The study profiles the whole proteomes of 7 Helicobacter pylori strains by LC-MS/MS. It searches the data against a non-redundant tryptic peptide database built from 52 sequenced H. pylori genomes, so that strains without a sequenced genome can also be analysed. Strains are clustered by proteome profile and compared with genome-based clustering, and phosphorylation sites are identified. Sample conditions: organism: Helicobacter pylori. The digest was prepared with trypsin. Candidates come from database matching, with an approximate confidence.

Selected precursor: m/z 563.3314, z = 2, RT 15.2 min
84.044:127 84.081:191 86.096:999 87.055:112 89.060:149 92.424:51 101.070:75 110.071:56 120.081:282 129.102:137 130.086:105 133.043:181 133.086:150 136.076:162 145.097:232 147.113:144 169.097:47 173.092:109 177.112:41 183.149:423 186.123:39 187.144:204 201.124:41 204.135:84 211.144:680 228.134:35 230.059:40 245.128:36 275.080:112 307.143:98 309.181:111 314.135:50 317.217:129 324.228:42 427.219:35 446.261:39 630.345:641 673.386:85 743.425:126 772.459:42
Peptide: TAPLIPSE[Carbamidomethyl]IK
Confidence: 0.35
Close rivals: TAPLIPSEIK[Carbamidomethyl] - 0.05
The peaks do not settle the modification site.
Neutral mass: 1124.648 Da
Annotated peaks, taking the likeliest candidate:
84.08,imm K-NH3
86.10,imm L/I
129.10,y1-H2O
130.09,y1-NH3
145.10,a2
147.11,y1
173.09,b2
324.23,internal PLI
446.26,y3
630.35,y5
743.43,y6